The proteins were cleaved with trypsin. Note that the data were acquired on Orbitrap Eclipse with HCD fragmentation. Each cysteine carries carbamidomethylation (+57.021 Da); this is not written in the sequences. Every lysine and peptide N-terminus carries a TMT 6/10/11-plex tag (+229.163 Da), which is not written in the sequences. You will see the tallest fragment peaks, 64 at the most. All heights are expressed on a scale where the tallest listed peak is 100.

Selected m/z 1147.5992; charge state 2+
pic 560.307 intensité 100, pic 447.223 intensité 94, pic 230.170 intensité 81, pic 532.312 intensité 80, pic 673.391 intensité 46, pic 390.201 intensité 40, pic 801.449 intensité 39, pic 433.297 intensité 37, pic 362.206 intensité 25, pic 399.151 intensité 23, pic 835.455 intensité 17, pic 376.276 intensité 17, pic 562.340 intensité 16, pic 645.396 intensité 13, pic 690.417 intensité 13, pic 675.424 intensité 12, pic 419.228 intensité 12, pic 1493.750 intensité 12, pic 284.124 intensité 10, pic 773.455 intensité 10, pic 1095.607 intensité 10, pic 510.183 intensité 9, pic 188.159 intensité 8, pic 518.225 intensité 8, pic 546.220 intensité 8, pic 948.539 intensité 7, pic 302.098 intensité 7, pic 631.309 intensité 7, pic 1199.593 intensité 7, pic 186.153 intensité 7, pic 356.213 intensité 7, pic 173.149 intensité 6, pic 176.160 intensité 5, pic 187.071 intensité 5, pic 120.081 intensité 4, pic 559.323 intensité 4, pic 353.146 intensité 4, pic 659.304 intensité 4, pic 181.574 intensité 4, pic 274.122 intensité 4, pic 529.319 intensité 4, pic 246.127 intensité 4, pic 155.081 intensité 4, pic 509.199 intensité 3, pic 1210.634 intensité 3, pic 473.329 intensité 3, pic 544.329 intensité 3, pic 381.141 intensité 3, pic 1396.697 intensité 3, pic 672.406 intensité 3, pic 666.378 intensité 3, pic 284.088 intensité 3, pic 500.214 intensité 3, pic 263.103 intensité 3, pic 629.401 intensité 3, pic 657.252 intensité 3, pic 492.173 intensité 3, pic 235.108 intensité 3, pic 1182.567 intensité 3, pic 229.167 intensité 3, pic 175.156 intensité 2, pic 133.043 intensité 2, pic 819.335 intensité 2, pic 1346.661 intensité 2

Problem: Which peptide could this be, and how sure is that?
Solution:
1. CGIIQPGEDFLCLEGK [firm]

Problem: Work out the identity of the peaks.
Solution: y1 376.28, y2 433.30, y3 562.34, y4 675.42, y5 835.46, y6 948.54, y7 1095.61, y8 1210.63, y10 1396.70, y11 1493.75, b1 390.20, b2 447.22, b3 560.31, b4 673.39, b5 801.45, b9 1199.59, b10 1346.66, y3-H2O 544.33, b9-NH3 1182.57, a1 362.21, a2 419.23, a3 532.31, a4 645.40, a5 773.46, int(PG) 155.08, int(GE) 187.07, int(DF-CO) 235.11, int(LC-CO) 246.13, int(DF) 263.10, int(LC) 274.12, int(GED-H2O) 284.09, int(PGE) 284.12, int(GED) 302.10, int(PGED) 399.15, int(PGEDF) 546.22, int(PGEDFL) 659.30, immonium F 120.08, immonium C(cam) 133.04, tag ion 230.17

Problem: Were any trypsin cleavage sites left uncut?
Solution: No.

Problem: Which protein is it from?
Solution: Calcium-transporting ATPase (Atp2b3, Q0VF55), residues 719 to 734.

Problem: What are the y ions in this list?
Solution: y1, y2, y3, y4, y5, y6, y7, y8, y10 and y11.

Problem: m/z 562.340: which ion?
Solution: m/z 562.340 corresponds to y3, i.e. the last 3 residues (EGK), charge 1+.